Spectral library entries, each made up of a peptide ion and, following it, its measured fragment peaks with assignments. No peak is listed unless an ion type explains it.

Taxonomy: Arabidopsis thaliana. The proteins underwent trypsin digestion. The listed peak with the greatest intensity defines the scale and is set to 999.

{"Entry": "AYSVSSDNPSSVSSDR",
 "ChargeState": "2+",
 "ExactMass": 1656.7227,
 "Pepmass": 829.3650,
 "mz": [175.119, 207.113, 235.108, 304.130, 322.139, 403.199, 464.210, 834.393, 948.436, 1063.463, 1150.498, 1237.528, 1336.598],
 "I": [120, 199, 249, 278, 182, 154, 239, 651, 340, 143, 368, 999, 136],
 "assignment": ["y1", "a2", "b2", "b3-H2O", "b3", "b4-H2O", "y4", "y8", "y9", "y10", "y11", "y12", "y13"]}
Estimated probability: 99%

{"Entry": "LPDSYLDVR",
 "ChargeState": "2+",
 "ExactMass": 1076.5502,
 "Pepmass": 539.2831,
 "mz": [175.119, 183.150, 185.092, 211.146, 213.087, 257.159, 274.187, 300.118, 326.171, 389.215, 482.741, 502.300, 576.269, 665.361, 691.294, 752.390, 867.423, 964.469],
 "I": [154, 136, 107, 84, 261, 57, 975, 77, 78, 126, 999, 159, 78, 137, 188, 549, 920, 507],
 "assignment": ["y1", "a2", "internal-PD-CO", "b2", "internal-PD", "y2-NH3", "y2", "internal-PDS", "b3", "y3", "y8^2", "y4", "b5", "y5", "internal-PDSYLD", "y6", "y7", "y8"]}
Estimated probability: 99%

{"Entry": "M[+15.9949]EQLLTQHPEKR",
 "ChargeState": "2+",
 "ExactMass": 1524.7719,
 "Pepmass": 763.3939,
 "mz": [158.091, 175.118, 214.153, 242.151, 249.092, 277.086, 303.212, 341.144, 388.116, 405.142, 454.231, 518.230, 529.309, 616.844, 631.314, 666.366, 731.391, 754.385, 776.406, 794.425, 842.401, 895.472, 997.477, 1008.558, 1121.636, 1249.702],
 "I": [19, 218, 23, 34, 35, 184, 290, 219, 36, 515, 44, 222, 751, 60, 46, 386, 999, 149, 46, 266, 47, 942, 114, 744, 519, 198],
 "assignment": ["y1-NH3", "y1", "internal-QL-CO", "internal-QL", "a2", "b2", "y2", "b3-CH4SO", "b3-NH3", "b3", "b4-CH4SO", "b4", "y4", "y10-NH3^2", "b5", "y5", "precursor-CH4SO^2", "precursor-H2O^2", "y6-H2O", "y6", "b7-H2O", "y7", "b8", "y8", "y9", "y10"]}
Estimated probability: 99%

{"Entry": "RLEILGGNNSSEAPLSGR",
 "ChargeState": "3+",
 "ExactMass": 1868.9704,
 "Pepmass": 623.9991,
 "mz": [173.128, 175.119, 183.149, 199.181, 201.124, 202.083, 211.144, 215.139, 227.176, 232.141, 243.135, 265.159, 319.173, 399.234, 432.255, 484.271, 512.320, 518.780, 519.276, 527.786, 529.310, 600.347, 682.424, 729.389, 739.445, 835.475, 853.488, 903.451, 967.532],
 "I": [52, 50, 57, 187, 82, 41, 51, 78, 109, 49, 50, 221, 109, 78, 81, 144, 194, 67, 146, 154, 999, 425, 135, 387, 118, 56, 444, 216, 74],
 "assignment": ["internal-LS-CO", "y1", "internal-PL-CO", "internal-IL-CO", "internal-LS", "internal-NS", "internal-PL", "internal-LE-CO", "internal-IL", "y2", "internal-LE", "y5^2", "y3", "b3", "y4", "b9^2", "b4", "b10-H2O^2", "b10-NH3^2", "b10^2", "y5", "y6", "b6", "y7", "b7", "b8-H2O", "b8", "y9", "b9"]}
Estimated probability: 99%

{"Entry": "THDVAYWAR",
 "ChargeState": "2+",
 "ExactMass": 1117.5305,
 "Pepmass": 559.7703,
 "mz": [158.092, 159.091, 175.118, 211.118, 221.102, 229.129, 239.112, 253.092, 286.138, 336.128, 354.138, 415.207, 432.232, 453.205, 509.245, 595.293, 666.331, 765.400, 880.426],
 "I": [12, 22, 98, 26, 24, 13, 333, 78, 25, 27, 164, 27, 18, 24, 171, 100, 240, 376, 999],
 "assignment": ["y1-NH3", "imm(W)", "y1", "a2", "b2-H2O", "y2-NH3", "b2", "internal-HD", "internal-DVA", "b3-H2O", "b3", "y3-NH3", "y3", "b4", "y8^2", "y4", "y5", "y6", "y7"]}
Estimated probability: 99%

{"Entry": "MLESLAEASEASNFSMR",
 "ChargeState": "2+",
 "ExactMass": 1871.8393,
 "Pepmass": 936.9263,
 "mz": [175.119, 217.137, 243.134, 245.132, 312.155, 330.165, 374.175, 393.193, 401.206, 443.195, 461.210, 540.261, 546.297, 556.280, 574.293, 617.337, 627.321, 645.329, 654.302, 741.329, 812.368, 941.417, 1028.445, 1099.482, 1210.509, 1228.526, 1299.566, 1499.686, 1628.738],
 "I": [71, 229, 51, 180, 89, 79, 130, 95, 23, 140, 96, 27, 48, 56, 28, 23, 63, 76, 63, 193, 278, 198, 579, 661, 78, 652, 999, 252, 126],
 "assignment": ["y1", "a2", "internal-LE", "b2", "internal-LES-H2O", "internal-LES", "b3", "y3", "internal-ESLA", "b4-H2O", "b4", "y4", "a5", "b5-H2O", "b5", "a6", "b6-H2O", "b6", "y5", "y6", "y7", "y8", "y9", "y10", "y11-H2O", "y11", "y12", "y14", "y15"]}
Estimated probability: 99%